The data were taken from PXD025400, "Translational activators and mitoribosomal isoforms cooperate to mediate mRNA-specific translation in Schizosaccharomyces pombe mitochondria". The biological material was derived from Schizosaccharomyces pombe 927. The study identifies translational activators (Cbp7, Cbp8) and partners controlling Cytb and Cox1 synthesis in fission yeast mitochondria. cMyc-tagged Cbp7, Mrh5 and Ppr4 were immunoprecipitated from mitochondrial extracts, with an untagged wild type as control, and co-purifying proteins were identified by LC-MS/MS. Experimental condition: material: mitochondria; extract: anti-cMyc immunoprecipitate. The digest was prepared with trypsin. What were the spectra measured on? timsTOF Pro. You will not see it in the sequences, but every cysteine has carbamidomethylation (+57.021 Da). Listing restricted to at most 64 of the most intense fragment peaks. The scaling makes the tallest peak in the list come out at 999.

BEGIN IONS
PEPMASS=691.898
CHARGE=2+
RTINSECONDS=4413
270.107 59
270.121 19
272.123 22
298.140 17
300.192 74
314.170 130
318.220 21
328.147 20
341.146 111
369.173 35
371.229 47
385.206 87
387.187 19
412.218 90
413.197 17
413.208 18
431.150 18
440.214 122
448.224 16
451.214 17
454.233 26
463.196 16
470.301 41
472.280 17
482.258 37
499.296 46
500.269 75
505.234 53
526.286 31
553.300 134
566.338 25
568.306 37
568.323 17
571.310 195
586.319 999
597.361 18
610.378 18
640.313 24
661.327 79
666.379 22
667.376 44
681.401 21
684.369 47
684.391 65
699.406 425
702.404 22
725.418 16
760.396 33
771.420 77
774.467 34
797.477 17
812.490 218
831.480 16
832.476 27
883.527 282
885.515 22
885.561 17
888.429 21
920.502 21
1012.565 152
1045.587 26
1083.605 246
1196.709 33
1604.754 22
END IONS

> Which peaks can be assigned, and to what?
586.319 y6, 699.406 y7, 812.490 y8, 883.527 y9, 1012.565 y10, 1083.605 y11, 300.192 b3, 371.229 b4, 500.269 b5, 571.310 b6, 684.391 b7, 797.477 b8, 568.306 y6-H2O, 681.401 y7-H2O, 482.258 b5-H2O, 553.300 b6-H2O, 666.379 b7-H2O, 472.280 a5, 270.107 int PGD, 272.123 int AEA, 314.170 int IAE, 341.146 int PGDA, 385.206 int IAEA, 440.214 int PGDAV

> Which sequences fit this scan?
* SVIAEAIIPGDAVK: confident, 99%